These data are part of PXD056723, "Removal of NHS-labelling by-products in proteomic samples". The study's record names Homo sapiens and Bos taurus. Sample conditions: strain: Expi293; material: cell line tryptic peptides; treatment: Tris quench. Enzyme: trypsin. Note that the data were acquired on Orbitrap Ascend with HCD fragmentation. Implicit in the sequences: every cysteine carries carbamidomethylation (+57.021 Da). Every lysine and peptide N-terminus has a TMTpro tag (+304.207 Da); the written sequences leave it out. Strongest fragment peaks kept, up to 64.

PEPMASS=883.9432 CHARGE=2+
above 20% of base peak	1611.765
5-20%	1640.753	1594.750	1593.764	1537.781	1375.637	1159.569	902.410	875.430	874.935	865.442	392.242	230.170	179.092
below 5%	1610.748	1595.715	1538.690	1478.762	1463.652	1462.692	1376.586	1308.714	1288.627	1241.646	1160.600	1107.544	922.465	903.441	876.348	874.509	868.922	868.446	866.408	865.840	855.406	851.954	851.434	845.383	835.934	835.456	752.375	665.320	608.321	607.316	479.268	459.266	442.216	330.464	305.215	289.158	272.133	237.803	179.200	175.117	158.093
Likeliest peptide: SSEGSLGGQNSGIGGR, probability 99%
Molecular formula: C64[13C]7H120N22[15N]2O28; Error: -9.1 ppm; Matched intensity: 28%; Backbone bonds with an ion: 10 of 15; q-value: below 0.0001; Measured neutral mass: 1765.872 Da
Fragment matches:
175.12: y1
289.16: y3
459.27: y5
1159.57: y13
1288.63: y14
1375.64: y15
392.24: b1
479.27: b2
608.32: b3
752.38: b5
865.44: b6
922.47: b7
1107.54: b9
1478.76: b13
158.09: y1-NH3
272.13: y3-NH3
874.94: p-H2O++
875.43: p-NH3++